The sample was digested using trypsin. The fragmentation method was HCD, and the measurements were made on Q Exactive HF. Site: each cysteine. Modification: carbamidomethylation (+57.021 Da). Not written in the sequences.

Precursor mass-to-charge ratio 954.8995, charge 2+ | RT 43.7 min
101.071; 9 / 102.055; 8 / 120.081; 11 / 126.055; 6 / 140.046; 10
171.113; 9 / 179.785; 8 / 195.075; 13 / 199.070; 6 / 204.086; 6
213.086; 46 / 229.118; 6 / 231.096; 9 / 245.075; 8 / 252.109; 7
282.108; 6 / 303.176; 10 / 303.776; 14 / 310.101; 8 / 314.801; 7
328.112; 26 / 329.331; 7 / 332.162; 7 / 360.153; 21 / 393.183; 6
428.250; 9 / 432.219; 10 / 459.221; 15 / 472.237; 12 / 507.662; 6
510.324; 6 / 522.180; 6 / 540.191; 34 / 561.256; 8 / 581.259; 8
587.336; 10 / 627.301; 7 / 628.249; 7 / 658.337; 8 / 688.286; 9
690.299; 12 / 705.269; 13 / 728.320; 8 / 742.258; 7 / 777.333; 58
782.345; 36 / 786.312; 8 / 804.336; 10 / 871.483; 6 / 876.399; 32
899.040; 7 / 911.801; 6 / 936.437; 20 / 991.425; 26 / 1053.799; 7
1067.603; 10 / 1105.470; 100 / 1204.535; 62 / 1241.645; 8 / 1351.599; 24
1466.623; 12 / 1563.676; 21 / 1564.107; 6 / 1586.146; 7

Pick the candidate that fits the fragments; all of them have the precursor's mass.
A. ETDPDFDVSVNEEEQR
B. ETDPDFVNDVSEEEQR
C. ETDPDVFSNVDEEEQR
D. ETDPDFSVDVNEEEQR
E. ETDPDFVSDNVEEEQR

Chosen: B (ETDPDFVNDVSEEEQR).

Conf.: highly likely
Peak annotations: 101.07 imm(Q) | 102.06 a(1) | 120.08 imm(F) | 213.09 b(2)-H2O | 231.10 b(2) | 303.18 y(2) | 328.11 b(3)-H2O | 360.15 int. PDF | 432.22 y(3) | 459.22 int. PDFV | 540.19 b(5)-H2O | 561.26 y(4) | 688.29 int. PDFVND | 690.30 y(5) | 705.27 b(6) | 777.33 y(6) | 782.35 y(13)++ | 804.34 b(7) | 876.40 y(7) | 991.43 y(8) | 1105.47 y(9) | 1204.54 y(10) | 1351.60 y(11) | 1466.62 y(12) | 1563.68 y(13)